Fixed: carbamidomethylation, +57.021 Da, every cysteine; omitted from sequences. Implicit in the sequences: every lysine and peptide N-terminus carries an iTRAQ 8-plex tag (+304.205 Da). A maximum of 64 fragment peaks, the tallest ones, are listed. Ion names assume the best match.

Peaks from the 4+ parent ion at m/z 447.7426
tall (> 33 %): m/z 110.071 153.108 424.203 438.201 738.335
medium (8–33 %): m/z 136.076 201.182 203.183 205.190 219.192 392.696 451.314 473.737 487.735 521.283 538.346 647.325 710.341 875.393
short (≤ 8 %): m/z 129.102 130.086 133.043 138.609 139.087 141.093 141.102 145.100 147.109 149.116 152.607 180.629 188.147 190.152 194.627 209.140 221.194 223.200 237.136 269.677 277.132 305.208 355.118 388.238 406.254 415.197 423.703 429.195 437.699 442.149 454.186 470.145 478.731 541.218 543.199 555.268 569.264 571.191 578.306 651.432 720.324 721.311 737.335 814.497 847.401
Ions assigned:
451.31 y1
538.35 y2
269.68 y2²⁺
651.43 y3
814.50 y4
406.25 b1
521.28 b2
578.31 b3
738.34 b4
875.39 b5
438.20 b5²⁺
487.74 b6²⁺
569.26 b7²⁺
720.32 b4-H2O
429.20 b5-H2O²⁺
478.73 b6-H2O²⁺
710.34 a4
847.40 a5
209.14 HV-CO internal
237.14 HV internal
355.12 GCH internal
454.19 GCHV internal
470.15 DGCH internal
110.07 immonium H
133.04 immonium C(cam)
136.08 immonium Y
305.21 whole tag
Sequence: TDGCHVYLSK
Certainty: 0.99
Chemical formula: C64[13C]14H126N20[15N]2O23S; Explained intensity: 56%; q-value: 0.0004; Neutral mass: 1786.941 Da; Residues whose order the peaks leave open: none

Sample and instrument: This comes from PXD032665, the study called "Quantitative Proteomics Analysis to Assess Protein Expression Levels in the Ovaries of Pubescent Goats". The sample was obtained from Capra hircus. Recorded for this sample: strain: Anhui white goat; material: ovary; itraq mix: prepubertal and pubertal ovaries. Peptides were produced with trypsin as the protease. Source instrument: Q Exactive HF.